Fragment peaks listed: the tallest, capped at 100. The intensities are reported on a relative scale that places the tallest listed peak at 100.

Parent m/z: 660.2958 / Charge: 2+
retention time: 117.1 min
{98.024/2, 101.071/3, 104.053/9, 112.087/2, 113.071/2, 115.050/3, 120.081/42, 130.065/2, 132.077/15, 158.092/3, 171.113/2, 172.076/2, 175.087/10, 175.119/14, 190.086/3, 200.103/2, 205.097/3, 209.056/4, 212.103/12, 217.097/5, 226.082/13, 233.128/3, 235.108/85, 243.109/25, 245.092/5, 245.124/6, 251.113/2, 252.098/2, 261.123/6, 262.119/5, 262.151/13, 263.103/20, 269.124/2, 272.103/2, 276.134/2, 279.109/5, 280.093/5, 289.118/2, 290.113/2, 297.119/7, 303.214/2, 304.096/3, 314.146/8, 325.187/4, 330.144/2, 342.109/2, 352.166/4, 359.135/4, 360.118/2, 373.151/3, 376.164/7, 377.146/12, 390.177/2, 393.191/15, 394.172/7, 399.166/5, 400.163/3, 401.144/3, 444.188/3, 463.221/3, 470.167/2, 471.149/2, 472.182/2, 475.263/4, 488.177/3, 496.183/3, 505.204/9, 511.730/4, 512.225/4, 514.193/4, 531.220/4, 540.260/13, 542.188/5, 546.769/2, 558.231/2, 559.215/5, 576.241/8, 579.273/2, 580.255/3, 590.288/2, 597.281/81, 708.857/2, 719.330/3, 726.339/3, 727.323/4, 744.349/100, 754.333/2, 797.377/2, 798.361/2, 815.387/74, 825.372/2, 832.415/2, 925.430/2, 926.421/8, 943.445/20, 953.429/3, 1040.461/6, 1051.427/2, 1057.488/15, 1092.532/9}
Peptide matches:
  DFNQAFGFMSR - 99%
Modified residues: none | Formula: C59H82N16O17S | Mass error: +0.4 ppm | Explained intensity: 75% | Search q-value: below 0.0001 | Protein: Pterin-4-alpha-carbinolamine dehydratase (pcbd1, A0A8C4E9V4) | Position in protein: 42-52 | Measured neutral mass: 1318.577 Da
Interpreted peaks: 744.349 y6; 235.108 a2; 597.281 y5; 815.387 y7; 120.081 imm. F; 243.109 NQ internal; 263.103 b2; 943.445 y8; 393.191 y3; 1057.488 y9; 175.119 y1; 262.151 y2; 540.260 y4; 377.146 b3; 505.204 b4; 104.053 imm. M; 576.241 b5; 926.421 y8-NH3; 314.146 NQA internal; 376.164 y3-NH3; 1040.461 y9-NH3; 245.124 y2-NH3; 559.215 b5-NH3; 262.119 FN internal; 245.092 b2-H2O; 352.166 FGF internal; 727.323 y6-NH3; 359.135 b3-H2O; 580.255 y5-NH3; 488.177 b4-NH3; 158.092 y1-NH3; 463.221 y8-H2O^2; 101.071 imm. Q; 205.097 FG internal; 726.339 y6-H2O; 798.361 y7-NH3; 925.430 y8-H2O; 360.118 b3-NH3; 200.103 QA internal; 558.231 b5-H2O; 112.087 imm. R-NH3; 579.273 y5-H2O; 390.177 FNQ internal; 276.134 AFG internal; 797.377 y7-H2O
Looks chimeric with: LGMDFPNLPYLEDGDRK [z=3] - 171.113 b2; 303.214 y2; 475.263 y4; 590.288 y5; 719.330 y6; 832.415 y7; 1092.532 y9

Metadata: The biological material was derived from Dicentrarchus labrax. For digestion, trypsin was used. Data acquired on Q Exactive.